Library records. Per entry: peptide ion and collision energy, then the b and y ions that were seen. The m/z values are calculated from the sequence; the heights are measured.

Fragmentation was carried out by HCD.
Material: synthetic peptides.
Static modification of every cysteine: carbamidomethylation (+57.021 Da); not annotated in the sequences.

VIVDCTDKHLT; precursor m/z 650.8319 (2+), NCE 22
120.066	2 <y1>,
213.160	23 <b2>,
233.150	7 <y2>,
312.228	7 <b3>,
370.208	3 <y3>,
427.255	5 <b4>,
495.221	3 <y8^2+>,
498.303	7 <y4>,
534.761	32 <b9^2+>,
544.756	42 <y9^2+>,
591.303	100 <b10^2+>,
601.298	12 <y10^2+>,
714.378	3 <y6>,
803.360	4 <b7>,
874.409	9 <y7>,
931.455	3 <b8>,
989.436	18 <y8>,
1068.514	7 <b9>,
1088.504	28 <y9>

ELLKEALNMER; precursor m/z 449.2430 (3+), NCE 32
175.119	32 <y1>,
243.134	5 <b2>,
275.126	1 <y4^2+>,
304.162	29 <y2>,
356.218	1 <b3>,
435.202	51 <y3>,
495.755	12 <y8^2+>,
549.245	100 <y4>,
552.298	3 <y9^2+>,
613.356	2 <b5>,
662.329	13 <y5>,
684.393	7 <b6>,
733.366	15 <y6>,
862.409	27 <y7>,
990.504	2 <y8>

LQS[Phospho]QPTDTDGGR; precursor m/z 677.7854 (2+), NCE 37
175.119	6 <y1>,
232.140	2 <y2>,
242.150	26 <b2>,
289.162	33 <y3>,
404.189	6 <y4>,
409.148	2 <b3>,
409.686	15 <y8^2+>,
505.237	24 <y5>,
620.263	10 <y6>,
721.311	13 <y7>,
818.364	100 <y8>,
946.422	7 <y9>,
1113.421	2 <y10>

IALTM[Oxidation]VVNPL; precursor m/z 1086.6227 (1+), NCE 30
185.128	9 <b2>,
229.155	36 <y2>,
298.213	11 <b3>,
343.198	16 <y3>,
399.260	17 <b4>,
546.296	66 <b5>,
645.364	100 <b6>,
688.370	5 <y6>,
744.432	43 <b7>,
858.475	38 <b8>

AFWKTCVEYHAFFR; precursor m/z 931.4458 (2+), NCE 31
175.119	12 <y1>,
219.113	11 <b2>,
322.187	8 <y2>,
405.192	14 <b3>,
469.256	11 <y3>,
533.287	4 <b4>,
540.293	18 <y4>,
614.782	4 <y9^2+>,
634.335	14 <b5>,
665.306	7 <y10^2+>,
677.352	21 <y5>,
729.353	38 <y11^2+>,
794.365	3 <b6>,
822.393	33 <y12^2+>,
840.415	27 <y6>,
893.434	2 <b7>,
895.927	6 <y13^2+>,
969.458	33 <y7>,
1022.476	1 <b8>,
1068.526	21 <y8>,
1185.540	2 <b9>,
1228.557	45 <y9>,
1322.599	4 <b10>,
1329.604	100 <y10>,
1393.636	2 <b11>,
1457.699	22 <y11>,
1643.779	4 <y12>

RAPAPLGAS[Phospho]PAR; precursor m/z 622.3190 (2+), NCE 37
175.119	98 <y1>,
228.146	23 <b2>,
246.156	8 <y2>,
343.209	100 <y3>,
396.235	23 <b4>,
606.372	16 <b6>,
663.394	24 <b7>,
734.431	15 <b8>

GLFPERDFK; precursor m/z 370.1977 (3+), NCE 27
147.113	20 <y1>,
171.113	18 <b2>,
294.181	71 <y2>,
347.680	2 <y5^2+>,
396.206	100 <y6^2+>,
409.208	1 <y3>,
469.740	47 <y7^2+>,
565.309	6 <y4>,
694.352	18 <y5>,
791.405	35 <y6>

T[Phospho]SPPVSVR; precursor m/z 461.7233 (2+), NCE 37
175.119	21 <y1>,
274.187	1 <y2>,
279.174	11 <y5^2+>,
327.700	23 <y6^2+>,
361.219	5 <y3>,
460.288	5 <y4>,
557.341	100 <y5>,
654.393	18 <y6>,
741.425	9 <y7>

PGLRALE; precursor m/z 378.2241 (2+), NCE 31
148.060	11 <y1>,
155.081	4 <b2>,
212.637	2 <b4^2+>,
248.156	3 <b5^2+>,
261.145	1 <y2>,
304.698	3 <b6^2+>,
424.267	4 <b4>,
488.283	4 <y4>,
495.304	4 <b5>,
601.367	12 <y5>,
608.388	6 <b6>,
658.388	100 <y6>

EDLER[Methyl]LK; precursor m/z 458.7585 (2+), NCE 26
147.113	25 <y1>,
245.077	35 <b2>,
260.197	7 <y2>,
280.182	2 <y4^2+>,
336.724	100 <y5^2+>,
358.161	4 <b3>,
394.237	46 <y6^2+>,
430.314	33 <y3>,
559.356	51 <y4>,
657.320	10 <b5>,
672.440	61 <y5>,
770.404	27 <b6>,
787.467	21 <y6>

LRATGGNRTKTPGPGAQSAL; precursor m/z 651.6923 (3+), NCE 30
132.102	30 <y1>,
203.139	35 <y2>,
290.171	20 <y3>,
413.736	10 <b8^2+>,
418.230	10 <y4>,
489.267	5 <y5>,
528.307	25 <b10^2+>,
556.320	10 <b6>,
564.306	15 <y12^2+>,
578.831	40 <b11^2+>,
643.341	25 <y7>,
655.868	50 <b13^2+>,
704.394	10 <b14^2+>,
732.905	20 <b15^2+>,
768.424	85 <b16^2+>,
797.415	30 <y9>,
832.453	100 <b17^2+>,
842.442	5 <y18^2+>,
875.969	15 <b18^2+>,
911.488	20 <b19^2+>,
920.493	5 <y19^2+>

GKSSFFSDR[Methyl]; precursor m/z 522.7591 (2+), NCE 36
186.124	39 <b2>,
189.135	37 <y1>,
273.156	7 <b3>,
304.162	2 <y2>,
391.194	11 <y3>,
494.248	2 <y8^2+>,
538.262	26 <y4>,
685.330	25 <y5>,
772.362	40 <y6>,
859.394	100 <y7>